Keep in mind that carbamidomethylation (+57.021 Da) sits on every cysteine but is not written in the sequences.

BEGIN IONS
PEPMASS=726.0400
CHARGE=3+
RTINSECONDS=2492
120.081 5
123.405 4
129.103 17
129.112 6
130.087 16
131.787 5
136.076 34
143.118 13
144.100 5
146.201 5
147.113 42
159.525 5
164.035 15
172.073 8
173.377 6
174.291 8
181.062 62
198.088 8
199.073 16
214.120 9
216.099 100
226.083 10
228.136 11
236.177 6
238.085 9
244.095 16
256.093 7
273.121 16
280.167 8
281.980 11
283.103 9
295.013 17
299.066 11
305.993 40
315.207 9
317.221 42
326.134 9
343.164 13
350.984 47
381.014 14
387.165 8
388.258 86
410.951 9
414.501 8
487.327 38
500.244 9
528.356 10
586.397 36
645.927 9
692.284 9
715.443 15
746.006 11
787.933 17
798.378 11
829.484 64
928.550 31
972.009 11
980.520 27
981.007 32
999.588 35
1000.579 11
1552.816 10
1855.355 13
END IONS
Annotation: y1-H2O (129.10); y1-NH3 (130.09); imm(Y) (136.08); imm(K(ac)) (143.12); y1 (147.11); int GN (172.07); b2-H2O (198.09); b2-NH3 (199.07); int NV (214.12); b2 (216.10); int NE-H2O (226.08); int VAG (228.14); int NE (244.10); b3-NH3 (256.09); b3 (273.12); y3 (317.22); int VNE (343.16); b4 (387.17); y4 (388.26); y5 (487.33); y6 (586.40); y7 (715.44); y8 (829.48); y9 (928.55); y18-H2O²⁺ (972.01); y18²⁺ (981.01); y10 (999.59)
Match: SQGNVDNK[Acetyl]EYAVNEVVAGIK 99%
Mods: acetylation on K8
Calculated mass: 2175.0808 Da
Mass error: +8.0 ppm
Backbone bonds with an ion: 12 of 19
Protein: Mortality factor 4-like protein 2 (MORF4L2, Q15014)
Location: 168-187
Organism: Homo sapiens
Measured neutral mass: 2175.098 Da
Order not shown by the fragments: S1-Q2, V5-Y10, G18-I19

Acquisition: Source organism: Homo sapiens. Cleaved with trypsin. Fragmentation mode: HCD.